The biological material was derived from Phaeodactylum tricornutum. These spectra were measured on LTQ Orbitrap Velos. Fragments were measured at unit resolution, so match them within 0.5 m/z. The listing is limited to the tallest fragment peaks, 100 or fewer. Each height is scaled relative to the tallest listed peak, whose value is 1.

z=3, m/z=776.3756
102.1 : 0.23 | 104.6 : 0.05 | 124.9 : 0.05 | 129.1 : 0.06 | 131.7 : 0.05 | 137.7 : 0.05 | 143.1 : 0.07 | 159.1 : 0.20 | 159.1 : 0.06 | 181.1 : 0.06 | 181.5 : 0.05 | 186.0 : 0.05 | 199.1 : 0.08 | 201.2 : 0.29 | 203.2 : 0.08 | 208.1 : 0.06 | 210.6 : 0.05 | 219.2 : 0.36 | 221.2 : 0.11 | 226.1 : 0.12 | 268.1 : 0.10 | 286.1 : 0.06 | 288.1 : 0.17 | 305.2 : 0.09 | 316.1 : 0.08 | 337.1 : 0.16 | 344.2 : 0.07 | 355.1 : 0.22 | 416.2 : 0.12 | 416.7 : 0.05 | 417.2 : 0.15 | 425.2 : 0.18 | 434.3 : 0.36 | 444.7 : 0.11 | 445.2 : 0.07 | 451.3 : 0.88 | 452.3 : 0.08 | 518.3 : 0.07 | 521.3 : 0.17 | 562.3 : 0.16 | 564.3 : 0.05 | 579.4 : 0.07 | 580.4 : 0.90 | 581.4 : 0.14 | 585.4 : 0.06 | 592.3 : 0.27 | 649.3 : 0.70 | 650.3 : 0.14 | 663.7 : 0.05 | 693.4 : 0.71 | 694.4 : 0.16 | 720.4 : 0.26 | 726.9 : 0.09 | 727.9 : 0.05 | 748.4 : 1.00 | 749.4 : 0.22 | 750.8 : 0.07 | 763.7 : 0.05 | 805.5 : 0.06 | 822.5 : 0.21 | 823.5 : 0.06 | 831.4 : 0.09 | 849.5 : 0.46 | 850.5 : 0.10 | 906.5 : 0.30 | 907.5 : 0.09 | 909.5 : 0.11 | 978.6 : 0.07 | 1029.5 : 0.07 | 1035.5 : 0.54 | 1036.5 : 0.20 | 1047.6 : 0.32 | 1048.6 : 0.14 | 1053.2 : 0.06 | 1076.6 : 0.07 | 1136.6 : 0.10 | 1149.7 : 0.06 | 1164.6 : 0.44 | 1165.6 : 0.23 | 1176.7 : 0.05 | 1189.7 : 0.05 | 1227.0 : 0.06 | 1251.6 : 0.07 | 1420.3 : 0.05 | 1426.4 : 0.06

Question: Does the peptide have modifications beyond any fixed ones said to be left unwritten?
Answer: The answer is yes: an iTRAQ 8-plex tag on the N-terminus, oxidation on P10 and an iTRAQ 8-plex tag on K14.

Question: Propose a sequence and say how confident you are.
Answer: [+304.2054]-NNEDEEDELP[+15.9949]EELK[+304.2054], probability 95%

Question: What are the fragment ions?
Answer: y7-H2O++ (580.4), y1 (451.3), y3 (693.4), b6 (1035.5), y1-NH3 (434.3), b5 (906.5), y4 (822.5), b6 isotope (1036.5), y3 isotope (694.4), y1++ (226.1), b5 isotope (907.5), y1 isotope (452.3), y4 isotope (823.5), y4-NH3 (805.5), y2 (564.3)